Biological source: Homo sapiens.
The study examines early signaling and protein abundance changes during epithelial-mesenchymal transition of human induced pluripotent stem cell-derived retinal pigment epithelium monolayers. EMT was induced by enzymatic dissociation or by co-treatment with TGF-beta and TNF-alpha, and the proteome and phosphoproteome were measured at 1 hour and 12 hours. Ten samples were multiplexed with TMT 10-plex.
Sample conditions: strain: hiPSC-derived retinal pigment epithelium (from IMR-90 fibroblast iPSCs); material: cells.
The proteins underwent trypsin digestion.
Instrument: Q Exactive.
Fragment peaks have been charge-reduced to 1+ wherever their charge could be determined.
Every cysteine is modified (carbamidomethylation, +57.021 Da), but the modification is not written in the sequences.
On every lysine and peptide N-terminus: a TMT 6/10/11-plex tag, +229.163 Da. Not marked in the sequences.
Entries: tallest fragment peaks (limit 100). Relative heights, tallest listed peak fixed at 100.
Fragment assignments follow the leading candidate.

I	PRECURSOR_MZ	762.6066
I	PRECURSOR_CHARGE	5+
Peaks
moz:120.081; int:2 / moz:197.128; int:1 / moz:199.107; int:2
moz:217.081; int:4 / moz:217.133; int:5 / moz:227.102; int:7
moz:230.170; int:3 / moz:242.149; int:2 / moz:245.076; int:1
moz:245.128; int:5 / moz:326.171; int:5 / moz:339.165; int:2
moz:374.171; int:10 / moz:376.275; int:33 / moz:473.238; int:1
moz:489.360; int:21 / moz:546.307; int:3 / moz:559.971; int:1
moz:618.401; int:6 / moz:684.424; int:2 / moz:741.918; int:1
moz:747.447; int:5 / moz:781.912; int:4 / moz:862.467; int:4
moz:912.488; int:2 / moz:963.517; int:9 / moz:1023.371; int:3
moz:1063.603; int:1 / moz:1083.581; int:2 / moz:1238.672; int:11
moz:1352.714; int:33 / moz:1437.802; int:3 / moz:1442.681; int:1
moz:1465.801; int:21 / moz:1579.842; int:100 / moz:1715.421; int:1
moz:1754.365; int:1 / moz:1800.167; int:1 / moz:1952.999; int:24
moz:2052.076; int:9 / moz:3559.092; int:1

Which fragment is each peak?
376.28 (y(1)+), 489.36 (y(2)+), 618.40 (y(3)+), 747.45 (y(4)+), 862.47 (y(5)+), 963.52 (y(6)+), 546.31 (b(8)++), 1238.67 (b(9)+), 1352.71 (b(10)+), 1465.80 (b(11)+), 1579.84 (b(12)+), 912.49 (b(14)++), 1953.00 (b(15)+), 2052.08 (b(16)+), 781.91 (b(12)-NH3++), 1437.80 (a(11)+), 199.11 (int(PE-CO)), 217.08 (int(TD)), 217.13 (int(PF-CO)), 227.10 (int(PE)), 242.15 (int(LQ)), 245.08 (int(DE)), 245.13 (int(PF)), 326.17 (int(IDP)), 374.17 (int(PFE)), 473.24 (int(PFEV)), 120.08 (imm F), 230.17 (tag ion)

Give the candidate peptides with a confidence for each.
LTRPGSSYFNLNPFEVLQIDPEVTDEEIK
Confidence: secure, 99%

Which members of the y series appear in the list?
y1, y2, y3, y4, y5 and y6.

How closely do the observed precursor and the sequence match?
The error is -0.3 ppm relative to the theoretical m/z of 762.6068.

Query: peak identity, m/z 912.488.
The ion observed at m/z 912.488 is b(14)++. It represents the first 14 residues (LTRPGSSYFNLNPF), charge 2+.